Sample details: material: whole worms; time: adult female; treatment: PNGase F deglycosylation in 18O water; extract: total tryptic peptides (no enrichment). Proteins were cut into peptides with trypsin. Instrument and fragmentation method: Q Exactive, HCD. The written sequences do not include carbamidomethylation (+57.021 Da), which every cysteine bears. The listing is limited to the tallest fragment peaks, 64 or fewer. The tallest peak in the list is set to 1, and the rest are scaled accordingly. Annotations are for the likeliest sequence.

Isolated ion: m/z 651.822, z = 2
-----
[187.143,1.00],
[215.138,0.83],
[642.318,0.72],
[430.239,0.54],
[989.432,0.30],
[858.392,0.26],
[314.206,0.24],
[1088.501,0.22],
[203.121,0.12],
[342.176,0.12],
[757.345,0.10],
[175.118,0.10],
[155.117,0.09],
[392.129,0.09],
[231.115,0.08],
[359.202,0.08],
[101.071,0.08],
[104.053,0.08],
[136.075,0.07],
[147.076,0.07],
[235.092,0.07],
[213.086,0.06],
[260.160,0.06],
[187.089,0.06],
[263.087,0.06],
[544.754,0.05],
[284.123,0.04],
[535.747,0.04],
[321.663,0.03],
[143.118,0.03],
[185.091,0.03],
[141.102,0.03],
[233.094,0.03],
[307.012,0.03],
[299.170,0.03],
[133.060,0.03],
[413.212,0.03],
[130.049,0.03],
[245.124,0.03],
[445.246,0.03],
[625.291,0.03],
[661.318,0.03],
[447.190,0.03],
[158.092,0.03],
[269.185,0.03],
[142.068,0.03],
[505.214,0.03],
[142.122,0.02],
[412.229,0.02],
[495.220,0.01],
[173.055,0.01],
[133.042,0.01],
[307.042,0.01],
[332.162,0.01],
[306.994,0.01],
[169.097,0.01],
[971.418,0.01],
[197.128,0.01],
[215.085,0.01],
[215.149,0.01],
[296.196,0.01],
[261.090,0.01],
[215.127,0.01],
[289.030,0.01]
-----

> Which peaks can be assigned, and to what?
175.118 is y1 | 359.202 is y3 | 430.239 is y4 | 642.318 is y6 | 321.663 is y6^2 | 757.345 is y7 | 858.392 is y8 | 989.432 is y9 | 495.220 is y9^2 | 1088.501 is y10 | 544.754 is y10^2 | 215.138 is b2 | 314.206 is b3 | 445.246 is b4 | 661.318 is b6 | 158.092 is y1-17 | 245.124 is y2-17 | 342.176 is y3-17 | 412.229 is y4-18 | 413.212 is y4-17 | 625.291 is y6-17 | 971.418 is y9-18 | 535.747 is y10-18^2 | 197.128 is b2-18 | 296.196 is b3-18 | 187.143 is a2 | 141.102 is internal AP-28 | 169.097 is internal AP | 185.091 is internal PS | 203.121 is internal VM-28 | 213.086 is internal DP | 215.085 is internal MT-18 | 231.115 is internal VM | 233.094 is internal MT | 284.123 is internal PDA | 332.162 is internal VMT | 447.190 is internal VMTD | 104.053 is imm M

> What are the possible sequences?
TLVMTDPDAPSR [firm, 99%]

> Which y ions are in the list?
y1, y3, y4, y6, y7, y8, y9 and y10.

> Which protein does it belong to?
Bm3952, isoform b (Bm1_41005, A0A0H5SCA5), residues 108 to 119.

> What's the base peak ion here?
Ion a2 is the peak at m/z 187.143: the first 2 residues (TL), charge 1+, minus CO.

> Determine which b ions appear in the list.
b2, b3, b4 and b6.